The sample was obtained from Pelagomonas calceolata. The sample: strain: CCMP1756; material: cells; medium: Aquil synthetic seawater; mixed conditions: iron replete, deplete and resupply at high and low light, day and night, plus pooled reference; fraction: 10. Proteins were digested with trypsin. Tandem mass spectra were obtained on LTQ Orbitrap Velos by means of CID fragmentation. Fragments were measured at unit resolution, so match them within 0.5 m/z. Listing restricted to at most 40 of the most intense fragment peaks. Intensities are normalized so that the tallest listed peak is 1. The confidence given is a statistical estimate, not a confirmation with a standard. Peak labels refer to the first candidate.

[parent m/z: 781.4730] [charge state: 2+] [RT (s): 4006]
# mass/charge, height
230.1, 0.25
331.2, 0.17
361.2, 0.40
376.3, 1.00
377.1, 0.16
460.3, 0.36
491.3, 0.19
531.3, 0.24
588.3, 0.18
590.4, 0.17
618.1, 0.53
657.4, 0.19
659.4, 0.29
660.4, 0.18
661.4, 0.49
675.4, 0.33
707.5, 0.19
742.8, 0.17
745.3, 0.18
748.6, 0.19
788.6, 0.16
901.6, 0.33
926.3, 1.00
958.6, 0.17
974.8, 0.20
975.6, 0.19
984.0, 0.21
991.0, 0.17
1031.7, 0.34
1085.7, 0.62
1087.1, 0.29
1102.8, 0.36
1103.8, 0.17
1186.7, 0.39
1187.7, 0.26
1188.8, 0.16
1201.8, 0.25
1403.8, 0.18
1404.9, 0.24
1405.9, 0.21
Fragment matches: 361.2 b1 | 376.3 y1 | 377.1 y1 isotope | 460.3 b2 | 491.3 y2 | 531.3 b3 | 588.3 b4 | 657.4 b5-H2O | 661.4 y4 | 675.4 b5 | 788.6 b6 | 901.6 b7 | 958.6 b8 | 1031.7 y8 | 1085.7 y9-NH3 | 1102.8 y9 | 1103.8 y9 isotope | 1186.7 b10 | 1187.7 b10 isotope | 1201.8 y10
Peptide: [TMT6plex]-MVAGSLLGLDK[TMT6plex]
How sure: 0.99
Other possibilities: -
Mods: a TMT 6/10/11-plex tag on the N-terminus and a TMT 6/10/11-plex tag on K11 | Molecular formula: C64[13C]8H126N14[15N]2O19S | Mass error: -0.0 ppm | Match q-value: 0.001